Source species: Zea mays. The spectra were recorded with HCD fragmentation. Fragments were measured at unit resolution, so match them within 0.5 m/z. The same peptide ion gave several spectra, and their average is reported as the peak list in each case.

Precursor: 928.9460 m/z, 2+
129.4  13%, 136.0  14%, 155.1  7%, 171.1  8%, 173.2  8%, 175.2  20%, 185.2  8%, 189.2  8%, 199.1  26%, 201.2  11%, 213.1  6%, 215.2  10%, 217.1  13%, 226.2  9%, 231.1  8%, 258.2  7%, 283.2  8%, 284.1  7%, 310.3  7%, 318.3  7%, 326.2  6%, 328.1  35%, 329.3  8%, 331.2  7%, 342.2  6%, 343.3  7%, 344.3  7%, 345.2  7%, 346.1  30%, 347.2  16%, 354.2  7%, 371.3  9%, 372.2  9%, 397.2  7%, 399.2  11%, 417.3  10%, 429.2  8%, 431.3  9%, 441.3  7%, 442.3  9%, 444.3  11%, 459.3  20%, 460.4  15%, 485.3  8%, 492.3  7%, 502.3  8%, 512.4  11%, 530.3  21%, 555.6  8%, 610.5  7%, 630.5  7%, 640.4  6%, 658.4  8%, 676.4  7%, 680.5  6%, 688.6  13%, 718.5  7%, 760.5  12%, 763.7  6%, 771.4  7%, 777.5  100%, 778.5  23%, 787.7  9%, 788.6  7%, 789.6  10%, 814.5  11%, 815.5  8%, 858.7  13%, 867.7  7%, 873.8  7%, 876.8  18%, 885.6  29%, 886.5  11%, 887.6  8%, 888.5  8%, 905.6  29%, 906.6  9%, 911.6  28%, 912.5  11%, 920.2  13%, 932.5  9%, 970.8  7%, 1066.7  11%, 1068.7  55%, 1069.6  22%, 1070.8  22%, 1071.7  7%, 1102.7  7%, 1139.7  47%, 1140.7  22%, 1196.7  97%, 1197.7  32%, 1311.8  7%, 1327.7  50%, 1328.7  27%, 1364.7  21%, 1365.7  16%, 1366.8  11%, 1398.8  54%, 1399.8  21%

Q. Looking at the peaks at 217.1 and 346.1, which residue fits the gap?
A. A gap of 129.0 fits glutamate (E), residue mass 129.0.

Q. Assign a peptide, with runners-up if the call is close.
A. DTEIAMGAYQPGYLATR, near certain

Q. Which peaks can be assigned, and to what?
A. 175.2 y1, 460.4 y4, 680.5 y6, 777.5 y7, 905.6 y8, 1068.7 y9, 1139.7 y10, 1196.7 y11, 1327.7 y12, 1398.8 y13, 217.1 b2, 346.1 b3, 459.3 b4, 530.3 b5, 718.5 b7, 258.2 y2-18, 442.3 y4-18, 760.5 y7-17, 888.5 y8-17, 199.1 b2-18, 328.1 b3-18, 441.3 b4-18, 512.4 b5-18, 771.4 b8-18, 189.2 a2, 318.3 a3, 431.3 a4, 502.3 a5, 920.2 precursor-18^2, 778.5 y7+i, 906.6 y8+i, 1069.6 y9+i, 1140.7 y10+i, 1197.7 y11+i, 1328.7 y12+i, 1399.8 y13+i

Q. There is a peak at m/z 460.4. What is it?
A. You are looking at y4 at m/z 460.4, which corresponds to the last 4 residues (LATR), charge 1+.

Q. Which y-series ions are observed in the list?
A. y1, y4, y6, y7, y8, y9, y10, y11, y12 and y13.

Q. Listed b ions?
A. b2, b3, b4, b5 and b7.

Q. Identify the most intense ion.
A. Ion y7 is the peak at m/z 777.5: the last 7 residues (PGYLATR), charge 1+.